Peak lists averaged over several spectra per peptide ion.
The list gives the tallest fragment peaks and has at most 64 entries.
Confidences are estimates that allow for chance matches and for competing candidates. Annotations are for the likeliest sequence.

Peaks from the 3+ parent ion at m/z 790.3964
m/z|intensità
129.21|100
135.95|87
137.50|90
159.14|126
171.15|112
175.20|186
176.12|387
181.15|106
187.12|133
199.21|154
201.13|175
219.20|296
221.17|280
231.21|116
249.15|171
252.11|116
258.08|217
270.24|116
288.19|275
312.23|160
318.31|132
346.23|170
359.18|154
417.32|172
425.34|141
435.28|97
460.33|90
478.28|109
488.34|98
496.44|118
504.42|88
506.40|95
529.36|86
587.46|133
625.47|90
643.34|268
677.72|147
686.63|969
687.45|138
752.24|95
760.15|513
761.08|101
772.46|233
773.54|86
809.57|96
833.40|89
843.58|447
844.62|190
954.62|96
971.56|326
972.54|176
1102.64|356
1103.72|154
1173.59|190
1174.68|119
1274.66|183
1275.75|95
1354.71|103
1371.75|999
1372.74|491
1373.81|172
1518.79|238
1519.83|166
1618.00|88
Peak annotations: {"175.20": "y(1)", "221.17": "a(2)", "231.21": "b(2)-H2O", "249.15": "b(2)", "288.19": "b(3)-H2O", "312.23": "y(2)", "425.34": "y(3)", "435.28": "b(4)", "478.28": "a(5) or y(4)-H2O", "488.34": "b(5)-H2O", "496.44": "y(4)", "506.40": "b(5)", "587.46": "y(10)²⁺", "625.47": "b(12)-H2O²⁺ or y(5)-H2O", "643.34": "y(5)", "686.63": "y(12)²⁺", "760.15": "y(13)²⁺", "772.46": "y(6)", "773.54": "y(6) M+1", "809.57": "y(14)²⁺", "833.40": "b(8)-H2O", "843.58": "y(7)", "844.62": "y(7) M+1", "954.62": "y(8)-NH3", "971.56": "y(8)", "972.54": "y(8) M+1", "1102.64": "y(9)", "1103.72": "y(9) M+1", "1173.59": "y(10)", "1174.68": "y(10) M+1", "1274.66": "y(11)", "1275.75": "y(11) M+1", "1354.71": "y(12)-NH3", "1371.75": "y(12)", "1372.74": "y(12) M+1", "1518.79": "y(13)", "1519.83": "y(13) M+1", "1618.00": "y(14)"}
Peptide: FTGEAFVVFPTAMQAEFALHR
How sure: high
Also possible: n/a
Calculated mass: 2368.1674 Da
Explained intensity: 70%
Backbone bonds with an ion: 17 of 20

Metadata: Origin (species): Zea mays. Fragmentation = HCD. Fragments were measured at unit resolution, so match them within 0.5 m/z.